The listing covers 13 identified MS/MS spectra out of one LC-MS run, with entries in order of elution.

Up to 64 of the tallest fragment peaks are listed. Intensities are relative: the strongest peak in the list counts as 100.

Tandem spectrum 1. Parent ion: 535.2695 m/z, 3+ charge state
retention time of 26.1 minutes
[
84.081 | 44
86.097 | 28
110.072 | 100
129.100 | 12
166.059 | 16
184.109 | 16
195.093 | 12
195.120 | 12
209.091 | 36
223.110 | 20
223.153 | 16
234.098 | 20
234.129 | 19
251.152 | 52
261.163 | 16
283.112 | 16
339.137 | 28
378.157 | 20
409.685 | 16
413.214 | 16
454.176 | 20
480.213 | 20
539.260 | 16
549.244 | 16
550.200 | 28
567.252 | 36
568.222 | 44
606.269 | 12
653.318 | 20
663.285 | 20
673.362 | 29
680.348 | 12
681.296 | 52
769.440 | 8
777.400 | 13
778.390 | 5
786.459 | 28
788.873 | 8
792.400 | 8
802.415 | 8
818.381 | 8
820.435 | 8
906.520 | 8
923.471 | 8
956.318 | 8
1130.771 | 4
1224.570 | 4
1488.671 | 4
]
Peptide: GGHSGGDIHLGLGNANK - strong
Modified residues: none
Calculated mass: 1602.7863 Da
Precursor mass error: +0.3 ppm
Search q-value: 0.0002
Observed mass: 1602.787 Da
Order taken from the database: G1-S4, G5-D7, G11-A15, N16-K17
Marked peaks: 261.163 [y2]; 673.362 [y7]; 786.459 [y8]; 923.471 [y9]; 339.137 [b4]; 568.222 [b7]; 681.296 [b8]; 818.381 [b9]; 409.685 [b9²⁺]; 129.100 [y1-H2O]; 769.440 [y8-NH3]; 906.520 [y9-NH3]; 234.098 [b3-H2O]; 378.157 [b5-H2O]; 550.200 [b7-H2O]; 663.285 [b8-H2O]; 802.415 [precursor²⁺]; 195.093 [internal GH]; 251.152 [internal IH]; 84.081 [immonium K-NH3]; 86.097 [immonium L/I]; 110.072 [immonium H]

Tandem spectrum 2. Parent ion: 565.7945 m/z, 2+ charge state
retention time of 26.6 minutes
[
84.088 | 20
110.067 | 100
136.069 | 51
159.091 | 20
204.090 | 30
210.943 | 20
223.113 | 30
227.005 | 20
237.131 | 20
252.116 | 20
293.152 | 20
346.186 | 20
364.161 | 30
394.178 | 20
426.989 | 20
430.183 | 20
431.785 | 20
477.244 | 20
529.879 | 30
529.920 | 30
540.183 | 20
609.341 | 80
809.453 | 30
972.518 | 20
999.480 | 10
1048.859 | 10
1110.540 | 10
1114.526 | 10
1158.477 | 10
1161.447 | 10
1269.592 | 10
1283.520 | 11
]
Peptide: ASYSLPEHVK - strong
Modified residues: none
Calculated mass: 1129.5768 Da
Precursor mass error: -2.1 ppm
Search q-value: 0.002
Observed mass: 1129.574 Da
Order taken from the database: A1-S2, S4-L5, P6-K10
Marked peaks: 609.341 [y5]; 809.453 [y7]; 972.518 [y8]

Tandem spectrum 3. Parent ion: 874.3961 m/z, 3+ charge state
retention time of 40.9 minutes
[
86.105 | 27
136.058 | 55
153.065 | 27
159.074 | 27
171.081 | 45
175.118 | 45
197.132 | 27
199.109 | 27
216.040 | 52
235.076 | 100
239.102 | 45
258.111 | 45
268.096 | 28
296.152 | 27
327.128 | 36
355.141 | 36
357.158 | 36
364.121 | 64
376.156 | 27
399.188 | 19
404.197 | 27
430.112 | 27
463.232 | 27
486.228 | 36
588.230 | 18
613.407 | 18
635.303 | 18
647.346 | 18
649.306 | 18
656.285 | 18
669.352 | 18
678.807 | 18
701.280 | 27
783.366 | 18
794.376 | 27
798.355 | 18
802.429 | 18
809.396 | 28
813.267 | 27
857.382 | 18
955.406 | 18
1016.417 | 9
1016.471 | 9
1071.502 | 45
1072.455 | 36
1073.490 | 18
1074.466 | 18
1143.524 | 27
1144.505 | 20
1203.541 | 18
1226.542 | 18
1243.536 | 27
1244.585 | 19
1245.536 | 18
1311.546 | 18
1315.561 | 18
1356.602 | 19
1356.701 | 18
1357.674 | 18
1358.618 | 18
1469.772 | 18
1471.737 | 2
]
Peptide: M(ox)SEQITC(cam)SQALLTAGNAC(cam)HEIDR - strong
Modified residues: oxidation on M1, carbamidomethylation on C7 and carbamidomethylation on C18
Calculated mass: 2620.1680 Da
Precursor mass error: -0.6 ppm
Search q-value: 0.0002
Observed mass: 2620.166 Da
Order taken from the database: M1-S2, Q4-A10, T13-A14, G15-C18, H19-D22
Marked peaks: 175.118 [y1]; 669.352 [y5]; 1071.502 [y9]; 1243.536 [y11]; 1356.602 [y12]; 678.807 [y12²⁺]; 1469.772 [y13]; 235.076 [b2]; 364.121 [b3]; 1226.542 [y11-NH3]; 171.081 [b2-CH4SO]; 588.230 [b5-NH3]

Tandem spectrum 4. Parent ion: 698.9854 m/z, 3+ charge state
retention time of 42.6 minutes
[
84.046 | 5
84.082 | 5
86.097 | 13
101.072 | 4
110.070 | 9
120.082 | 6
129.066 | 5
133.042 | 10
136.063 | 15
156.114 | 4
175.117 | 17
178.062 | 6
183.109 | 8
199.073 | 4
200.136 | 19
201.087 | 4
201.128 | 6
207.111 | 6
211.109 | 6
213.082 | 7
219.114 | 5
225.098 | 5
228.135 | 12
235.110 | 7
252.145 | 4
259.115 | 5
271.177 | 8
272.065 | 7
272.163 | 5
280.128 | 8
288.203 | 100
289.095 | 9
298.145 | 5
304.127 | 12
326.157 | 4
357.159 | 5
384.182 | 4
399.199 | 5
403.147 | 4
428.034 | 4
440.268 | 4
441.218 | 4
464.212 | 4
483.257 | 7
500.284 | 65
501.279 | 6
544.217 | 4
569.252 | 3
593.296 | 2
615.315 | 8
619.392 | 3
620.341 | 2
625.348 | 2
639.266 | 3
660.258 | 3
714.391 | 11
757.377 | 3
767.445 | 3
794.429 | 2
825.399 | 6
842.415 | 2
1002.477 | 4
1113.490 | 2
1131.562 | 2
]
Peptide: NLSSFAAEGSEC(cam)QVDPDLR - strong
Modified residues: carbamidomethylation on C12
Calculated mass: 2093.9324 Da
Precursor mass error: +0.9 ppm
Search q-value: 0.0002
Observed mass: 2093.934 Da
Order taken from the database: N1-L2, S3-E11, P16-D17
Marked peaks: 175.117 [y1]; 288.203 [y2]; 500.284 [y4]; 615.315 [y5]; 714.391 [y6]; 842.415 [y7]; 1002.477 [y8]; 228.135 [b2]; 271.177 [y2-NH3]; 483.257 [y4-NH3]; 825.399 [y7-NH3]; 1113.490 [y9-H2O]; 211.109 [b2-NH3]; 298.145 [b3-NH3]; 384.182 [b4-H2O]; 200.136 [a2]; 183.109 [internal LS-H2O]; 201.087 [internal AE]; 201.128 [internal LS]; 207.111 [internal SF-CO]; 219.114 [internal FA]; 235.110 [internal SF]; 289.095 [internal C(cam)Q]; 403.147 [internal EGSE]; 84.046 [immonium E-H2O]; 86.097 [immonium L/I]; 101.072 [immonium Q]; 120.082 [immonium F]; 133.042 [immonium C(cam)]; 501.279 [y4 iso1]

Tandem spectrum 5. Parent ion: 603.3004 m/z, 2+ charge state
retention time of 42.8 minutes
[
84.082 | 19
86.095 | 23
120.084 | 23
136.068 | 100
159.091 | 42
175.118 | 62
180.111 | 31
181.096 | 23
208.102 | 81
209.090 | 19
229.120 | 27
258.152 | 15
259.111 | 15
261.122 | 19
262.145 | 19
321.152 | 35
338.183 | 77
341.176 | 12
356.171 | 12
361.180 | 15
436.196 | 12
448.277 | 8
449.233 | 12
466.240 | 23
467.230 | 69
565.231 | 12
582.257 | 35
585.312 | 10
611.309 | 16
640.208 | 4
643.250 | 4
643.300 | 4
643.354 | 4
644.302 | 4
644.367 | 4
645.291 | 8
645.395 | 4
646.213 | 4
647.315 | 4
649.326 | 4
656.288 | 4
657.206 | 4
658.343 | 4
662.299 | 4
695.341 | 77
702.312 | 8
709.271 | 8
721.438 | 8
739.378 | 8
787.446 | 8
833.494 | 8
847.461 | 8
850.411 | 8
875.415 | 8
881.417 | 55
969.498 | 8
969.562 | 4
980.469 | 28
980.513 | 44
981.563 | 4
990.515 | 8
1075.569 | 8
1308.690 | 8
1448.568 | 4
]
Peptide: QPVWLDEYR - very strong
Modified residues: none
Calculated mass: 1204.5877 Da
Precursor mass error: -1.2 ppm
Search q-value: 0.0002
Observed mass: 1204.586 Da
Order taken from the database: Q1-P2
Marked peaks: 175.118 [y1]; 338.183 [y2]; 467.230 [y3]; 582.257 [y4]; 695.341 [y5]; 881.417 [y6]; 980.469 [y7]; 739.378 [b6]; 321.152 [y2-NH3]; 565.231 [y4-NH3]; 208.102 [b2-H2O]; 209.090 [b2-NH3]; 850.411 [b7-H2O]; 229.120 [internal LD]; 86.095 [immonium L/I]; 159.091 [immonium W]

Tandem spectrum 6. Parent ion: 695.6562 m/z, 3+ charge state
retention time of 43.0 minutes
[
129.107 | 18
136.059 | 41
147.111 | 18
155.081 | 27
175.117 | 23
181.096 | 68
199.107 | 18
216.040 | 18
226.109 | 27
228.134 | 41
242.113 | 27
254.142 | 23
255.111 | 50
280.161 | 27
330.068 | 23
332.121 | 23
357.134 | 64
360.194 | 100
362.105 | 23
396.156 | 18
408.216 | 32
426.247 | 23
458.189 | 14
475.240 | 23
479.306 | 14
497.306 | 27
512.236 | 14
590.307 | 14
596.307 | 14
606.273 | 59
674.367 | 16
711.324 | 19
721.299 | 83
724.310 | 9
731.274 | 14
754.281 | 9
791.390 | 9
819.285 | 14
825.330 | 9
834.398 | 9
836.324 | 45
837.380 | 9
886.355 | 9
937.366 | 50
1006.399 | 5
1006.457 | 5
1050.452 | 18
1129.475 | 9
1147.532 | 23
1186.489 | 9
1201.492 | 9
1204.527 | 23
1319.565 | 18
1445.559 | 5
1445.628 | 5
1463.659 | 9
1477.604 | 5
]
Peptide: AGVPTVPGSDGPLTDDMDANR - very strong
Modified residues: none
Calculated mass: 2083.9480 Da
Precursor mass error: -0.6 ppm
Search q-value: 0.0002
Observed mass: 2083.947 Da
Order taken from the database: A1-V3, P4-T5, V6-P7, G8-S9, A19-N20
Marked peaks: 175.117 [y1]; 360.194 [y3]; 475.240 [y4]; 606.273 [y5]; 721.299 [y6]; 836.324 [y7]; 937.366 [y8]; 1050.452 [y9]; 1147.532 [y10]; 1204.527 [y11]; 1319.565 [y12]; 1463.659 [y14]; 228.134 [b3]; 426.247 [b5]; 458.189 [y4-NH3]; 819.285 [y7-NH3]; 1129.475 [y10-H2O]; 1186.489 [y11-H2O]; 1445.628 [y14-H2O]; 408.216 [b5-H2O]; 155.081 [internal PG]; 181.096 [internal PT-H2O]; 199.107 [internal PT]; 242.113 [internal PGS]; 362.105 [internal DDM]

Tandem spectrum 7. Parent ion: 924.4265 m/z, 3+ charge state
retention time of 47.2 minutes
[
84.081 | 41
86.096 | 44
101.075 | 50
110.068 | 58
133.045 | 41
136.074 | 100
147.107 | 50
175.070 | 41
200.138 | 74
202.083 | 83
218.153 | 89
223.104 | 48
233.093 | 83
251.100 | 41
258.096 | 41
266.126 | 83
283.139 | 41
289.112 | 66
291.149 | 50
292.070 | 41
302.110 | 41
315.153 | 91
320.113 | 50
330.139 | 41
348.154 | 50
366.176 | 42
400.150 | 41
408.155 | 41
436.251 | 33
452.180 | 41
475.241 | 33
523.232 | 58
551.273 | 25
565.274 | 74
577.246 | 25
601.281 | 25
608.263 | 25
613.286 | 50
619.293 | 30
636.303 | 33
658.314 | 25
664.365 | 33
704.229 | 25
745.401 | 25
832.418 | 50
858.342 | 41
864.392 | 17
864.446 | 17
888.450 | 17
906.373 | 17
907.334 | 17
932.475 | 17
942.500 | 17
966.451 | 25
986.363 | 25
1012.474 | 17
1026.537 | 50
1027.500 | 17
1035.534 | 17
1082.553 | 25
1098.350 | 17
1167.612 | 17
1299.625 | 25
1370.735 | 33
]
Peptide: YSSNIALMC(cam)GSGC(cam)AGAHQELVEFAAK - strong
Modified residues: carbamidomethylation on C9 and carbamidomethylation on C13
Calculated mass: 2770.2513 Da
Precursor mass error: +2.3 ppm
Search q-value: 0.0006
Observed mass: 2770.258 Da
Order taken from the database: Y1-S2, S3-N4, L7-C13, G15-L20, V21-E22, F23-A24
Marked peaks: 147.107 [y1]; 218.153 [y2]; 436.251 [y4]; 664.365 [y6]; 1299.625 [y12]; 1370.735 [y13]; 251.100 [b2]; 452.180 [b4]; 565.274 [b5]; 636.303 [b6]; 200.138 [y2-H2O]; 888.450 [y8-H2O]; 233.093 [b2-H2O]; 320.113 [b3-H2O]; 619.293 [b6-NH3]; 223.104 [a2]; 202.083 [internal GSG]; 266.126 [internal GAH]; 289.112 [internal SSN]; 330.139 [internal EFA-H2O]; 348.154 [internal EFA]; 84.081 [immonium K-NH3]; 86.096 [immonium L/I]; 133.045 [immonium C(cam)]; 136.074 [immonium Y]

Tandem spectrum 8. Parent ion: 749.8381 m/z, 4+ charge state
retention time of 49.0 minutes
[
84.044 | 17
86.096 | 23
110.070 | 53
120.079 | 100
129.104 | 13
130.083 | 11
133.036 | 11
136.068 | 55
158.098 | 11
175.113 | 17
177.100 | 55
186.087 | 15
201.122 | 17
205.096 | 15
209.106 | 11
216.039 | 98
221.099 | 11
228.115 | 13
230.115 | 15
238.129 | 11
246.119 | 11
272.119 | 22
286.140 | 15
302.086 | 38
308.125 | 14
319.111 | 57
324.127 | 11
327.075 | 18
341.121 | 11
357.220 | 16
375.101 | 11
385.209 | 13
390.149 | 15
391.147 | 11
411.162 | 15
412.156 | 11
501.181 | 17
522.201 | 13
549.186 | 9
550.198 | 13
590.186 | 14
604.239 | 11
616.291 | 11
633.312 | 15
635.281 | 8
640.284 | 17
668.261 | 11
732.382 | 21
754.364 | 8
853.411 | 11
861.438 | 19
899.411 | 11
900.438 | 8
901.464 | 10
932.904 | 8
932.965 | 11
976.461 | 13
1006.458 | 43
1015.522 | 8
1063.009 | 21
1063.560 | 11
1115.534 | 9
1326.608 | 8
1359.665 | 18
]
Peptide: GFTQDDAHIFC(cam)TEDQVRDEVNAC(cam)IR - strong
Modified residues: carbamidomethylation on C11 and carbamidomethylation on C23
Calculated mass: 2995.3189 Da
Precursor mass error: +1.5 ppm
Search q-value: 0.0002
Observed mass: 2995.323 Da
Order taken from the database: G1-F2, T3-H8, F10-D14, N21-I24
Marked peaks: 175.113 [y1]; 633.312 [y5]; 732.382 [y6]; 861.438 [y7]; 976.461 [y8]; 616.291 [y10²⁺]; 1359.665 [y11]; 1006.458 [y16²⁺]; 1063.009 [y17²⁺]; 205.096 [b2]; 932.904 [b16²⁺]; 158.098 [y1-NH3]; 1115.534 [y9-NH3]; 177.100 [a2]; 324.127 [internal DAH]; 84.044 [immonium E-H2O]; 86.096 [immonium L/I]; 110.070 [immonium H]; 120.079 [immonium F]

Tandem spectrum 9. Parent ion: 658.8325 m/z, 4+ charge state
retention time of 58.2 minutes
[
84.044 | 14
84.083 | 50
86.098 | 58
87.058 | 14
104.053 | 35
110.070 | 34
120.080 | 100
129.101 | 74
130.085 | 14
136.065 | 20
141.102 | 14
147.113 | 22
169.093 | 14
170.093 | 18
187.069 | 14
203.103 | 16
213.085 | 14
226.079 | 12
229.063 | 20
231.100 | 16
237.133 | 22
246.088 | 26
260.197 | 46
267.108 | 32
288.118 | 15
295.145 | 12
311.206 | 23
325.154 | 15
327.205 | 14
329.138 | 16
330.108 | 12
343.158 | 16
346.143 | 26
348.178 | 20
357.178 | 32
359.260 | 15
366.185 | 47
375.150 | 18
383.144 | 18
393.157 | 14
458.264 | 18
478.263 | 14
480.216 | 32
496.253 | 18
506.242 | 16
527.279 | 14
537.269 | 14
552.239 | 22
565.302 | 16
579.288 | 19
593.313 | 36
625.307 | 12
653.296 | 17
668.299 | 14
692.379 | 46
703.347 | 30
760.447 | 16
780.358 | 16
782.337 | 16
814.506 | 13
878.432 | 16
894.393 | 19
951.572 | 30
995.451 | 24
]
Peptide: SKLENMFANMTEGEVHEVNIVLK - strong
Modified residues: none
Calculated mass: 2631.3037 Da
Precursor mass error: -1.0 ppm
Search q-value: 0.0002
Observed mass: 2631.301 Da
Order taken from the database: S1-E4, N5-M6, F7-V15, E17-I20
Marked peaks: 147.113 [y1]; 260.197 [y2]; 359.260 [y3]; 814.506 [y7]; 951.572 [y8]; 458.264 [b4]; 703.347 [b6]; 129.101 [y1-H2O]; 130.085 [y1-NH3]; 311.206 [b3-H2O]; 288.118 [internal TEG]; 325.154 [internal EVN-H2O]; 327.205 [internal VNI]; 343.158 [internal EVN]; 357.178 [internal LEN]; 393.157 [internal NMF]; 480.216 [internal HEVN]; 84.044 [immonium E-H2O]; 84.083 [immonium K-NH3]; 86.098 [immonium L/I]; 87.058 [immonium N]; 104.053 [immonium M]; 110.070 [immonium H]; 120.080 [immonium F]

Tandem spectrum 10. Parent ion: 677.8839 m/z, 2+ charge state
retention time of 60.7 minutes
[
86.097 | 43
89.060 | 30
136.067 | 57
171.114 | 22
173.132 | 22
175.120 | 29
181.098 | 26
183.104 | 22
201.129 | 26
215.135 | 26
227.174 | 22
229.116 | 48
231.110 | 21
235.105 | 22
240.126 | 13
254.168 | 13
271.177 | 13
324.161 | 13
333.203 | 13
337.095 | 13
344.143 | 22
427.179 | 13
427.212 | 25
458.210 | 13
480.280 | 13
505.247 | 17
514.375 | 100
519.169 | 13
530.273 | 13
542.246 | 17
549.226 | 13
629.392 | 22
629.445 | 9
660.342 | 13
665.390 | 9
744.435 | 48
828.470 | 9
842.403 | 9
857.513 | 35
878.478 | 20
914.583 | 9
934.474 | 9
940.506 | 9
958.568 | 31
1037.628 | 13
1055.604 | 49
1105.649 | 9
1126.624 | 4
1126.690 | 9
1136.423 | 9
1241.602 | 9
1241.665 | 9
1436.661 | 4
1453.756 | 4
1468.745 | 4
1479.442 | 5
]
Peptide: LDAPTLDDLLLR - very strong
Modified residues: none
Calculated mass: 1353.7504 Da
Precursor mass error: +2.1 ppm
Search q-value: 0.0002
Observed mass: 1353.753 Da
Order taken from the database: none
Marked peaks: 175.120 [y1]; 514.375 [y4]; 629.392 [y5]; 744.435 [y6]; 857.513 [y7]; 958.568 [y8]; 1055.604 [y9]; 1126.624 [y10]; 1241.665 [y11]; 229.116 [b2]; 271.177 [y2-NH3]; 1037.628 [y9-H2O]; 201.129 [a2]; 215.135 [internal TL]; 227.174 [internal LL]; 344.143 [internal LDD]; 427.212 [internal PTLD]; 542.246 [internal PTLDD]; 86.097 [immonium L/I]

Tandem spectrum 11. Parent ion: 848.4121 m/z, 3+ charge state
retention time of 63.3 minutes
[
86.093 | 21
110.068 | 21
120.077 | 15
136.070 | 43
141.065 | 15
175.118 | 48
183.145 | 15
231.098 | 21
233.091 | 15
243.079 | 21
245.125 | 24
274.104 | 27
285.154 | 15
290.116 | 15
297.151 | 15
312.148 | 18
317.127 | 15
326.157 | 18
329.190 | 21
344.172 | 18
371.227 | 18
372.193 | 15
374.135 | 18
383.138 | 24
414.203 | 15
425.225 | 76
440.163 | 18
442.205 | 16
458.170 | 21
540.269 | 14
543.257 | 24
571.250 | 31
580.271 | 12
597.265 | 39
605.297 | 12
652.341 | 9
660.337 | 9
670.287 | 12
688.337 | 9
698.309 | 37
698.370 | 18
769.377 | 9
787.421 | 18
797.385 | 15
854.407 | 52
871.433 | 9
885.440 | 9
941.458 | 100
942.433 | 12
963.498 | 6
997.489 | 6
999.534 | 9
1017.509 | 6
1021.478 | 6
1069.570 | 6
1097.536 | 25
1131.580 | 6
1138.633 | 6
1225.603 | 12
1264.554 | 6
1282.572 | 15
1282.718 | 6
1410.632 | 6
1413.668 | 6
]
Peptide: EMGTGLVVTELMGQGVSGVTGDYSR - very strong
Modified residues: none
Calculated mass: 2542.2043 Da
Precursor mass error: +4.0 ppm
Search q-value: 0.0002
Observed mass: 2542.214 Da
Order taken from the database: E1-V7, T9-E10, G15-V16, G21-D22, Y23-S24
Marked peaks: 175.118 [y1]; 425.225 [y3]; 597.265 [y5]; 698.309 [y6]; 797.385 [y7]; 854.407 [y8]; 941.458 [y9]; 1097.536 [y11]; 1225.603 [y12]; 1282.572 [y13]; 1413.668 [y14]; 688.337 [b7]; 787.421 [b8]; 1017.509 [b10]; 245.125 [y2-NH3]; 540.269 [y11-H2O²⁺]; 1264.554 [y13-H2O]; 243.079 [b2-H2O]; 458.170 [b5-H2O]; 571.250 [b6-H2O]; 769.377 [b8-H2O]; 233.091 [a2]; 290.116 [a3]; 660.337 [a7]; 231.098 [internal TE]; 274.104 [internal TGD]; 285.154 [internal QGV]; 317.127 [internal MGQ]; 329.190 [internal GTGL]; 371.227 [internal TGLV]; 372.193 [internal QGVS]

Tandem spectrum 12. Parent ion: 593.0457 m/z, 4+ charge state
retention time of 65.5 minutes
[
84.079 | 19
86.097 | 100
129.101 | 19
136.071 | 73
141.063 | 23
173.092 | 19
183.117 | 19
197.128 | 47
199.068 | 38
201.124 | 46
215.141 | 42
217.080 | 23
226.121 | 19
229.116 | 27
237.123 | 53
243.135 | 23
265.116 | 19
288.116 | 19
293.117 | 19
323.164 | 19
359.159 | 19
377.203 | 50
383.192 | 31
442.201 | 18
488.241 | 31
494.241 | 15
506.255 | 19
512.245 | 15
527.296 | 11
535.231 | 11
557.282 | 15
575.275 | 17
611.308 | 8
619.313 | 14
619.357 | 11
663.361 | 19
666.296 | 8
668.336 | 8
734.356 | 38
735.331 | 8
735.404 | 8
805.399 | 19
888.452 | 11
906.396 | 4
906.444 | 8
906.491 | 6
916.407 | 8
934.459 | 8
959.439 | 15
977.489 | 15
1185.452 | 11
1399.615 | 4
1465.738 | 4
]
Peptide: ELASEVGSLLTYEATADLETEK - strong
Modified residues: none
Calculated mass: 2368.1533 Da
Precursor mass error: +0.2 ppm
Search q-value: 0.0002
Observed mass: 2368.154 Da
Order taken from the database: E1-L2, A3-E13, T20-K22
Marked peaks: 377.203 [y3]; 506.255 [y4]; 619.313 [y5]; 734.356 [y6]; 805.399 [y7]; 906.444 [y8]; 977.489 [y9]; 243.135 [b2]; 129.101 [y1-H2O]; 488.241 [y4-H2O]; 359.159 [y6-NH3²⁺]; 888.452 [y8-H2O]; 1465.738 [y13-H2O]; 383.192 [b4-H2O]; 512.245 [b5-H2O]; 611.308 [b6-H2O]; 668.336 [b7-H2O]; 215.141 [a2]; 173.092 [internal AT]; 183.117 [internal SL-H2O]; 199.068 [internal SE-H2O]; 201.124 [internal SL]; 217.080 [internal SE]; 229.116 [internal EV]; 237.123 [internal TY-CO]; 265.116 [internal TY]; 288.116 [internal ASE]; 293.117 [internal YE]; 84.079 [immonium K-NH3]; 86.097 [immonium L/I]

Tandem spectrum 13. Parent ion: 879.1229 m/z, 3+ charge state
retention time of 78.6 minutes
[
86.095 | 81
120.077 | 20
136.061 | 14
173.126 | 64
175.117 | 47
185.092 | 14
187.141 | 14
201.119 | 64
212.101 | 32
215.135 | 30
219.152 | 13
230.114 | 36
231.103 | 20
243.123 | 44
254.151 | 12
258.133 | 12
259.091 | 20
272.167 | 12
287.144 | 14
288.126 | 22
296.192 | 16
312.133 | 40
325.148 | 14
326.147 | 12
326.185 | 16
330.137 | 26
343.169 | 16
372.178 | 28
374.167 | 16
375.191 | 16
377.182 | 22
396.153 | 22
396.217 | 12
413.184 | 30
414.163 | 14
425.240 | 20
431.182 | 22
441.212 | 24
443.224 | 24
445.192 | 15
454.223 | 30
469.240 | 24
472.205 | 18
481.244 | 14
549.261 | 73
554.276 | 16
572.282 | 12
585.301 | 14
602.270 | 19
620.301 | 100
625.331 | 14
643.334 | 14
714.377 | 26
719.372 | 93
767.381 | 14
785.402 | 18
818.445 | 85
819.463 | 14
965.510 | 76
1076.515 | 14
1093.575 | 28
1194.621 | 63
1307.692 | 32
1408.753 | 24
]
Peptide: SIIEEAAAISNQTITQFVVASASER - very strong
Modified residues: none
Calculated mass: 2634.3501 Da
Precursor mass error: -1.2 ppm
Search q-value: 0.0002
Observed mass: 2634.347 Da
Order taken from the database: S1-I2, I3-E5, I9-Q12, S21-E24
Marked peaks: 175.117 [y1]; 549.261 [y5]; 620.301 [y6]; 719.372 [y7]; 818.445 [y8]; 965.510 [y9]; 1093.575 [y10]; 1194.621 [y11]; 1307.692 [y12]; 1408.753 [y13]; 201.119 [b2]; 572.282 [b5]; 643.334 [b6]; 714.377 [b7]; 785.402 [b8]; 287.144 [y2-NH3]; 374.167 [y3-NH3]; 445.192 [y4-NH3]; 602.270 [y6-H2O]; 1076.515 [y10-NH3]; 296.192 [b3-H2O]; 425.240 [b4-H2O]; 554.276 [b5-H2O]; 625.331 [b6-H2O]; 767.381 [b8-H2O]; 173.126 [a2]; 212.101 [internal QT-H2O]; 230.114 [internal QT]; 231.103 [internal EE-CO]; 254.151 [internal AIS-H2O]; 259.091 [internal EE]; 272.167 [internal AIS]; 330.137 [internal EEA]; 372.178 [internal IEE]; 377.182 [internal TQF]; 443.224 [internal ISNQ]; 86.095 [immonium L/I]; 819.463 [y8 iso1]

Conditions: The digestion used trypsin.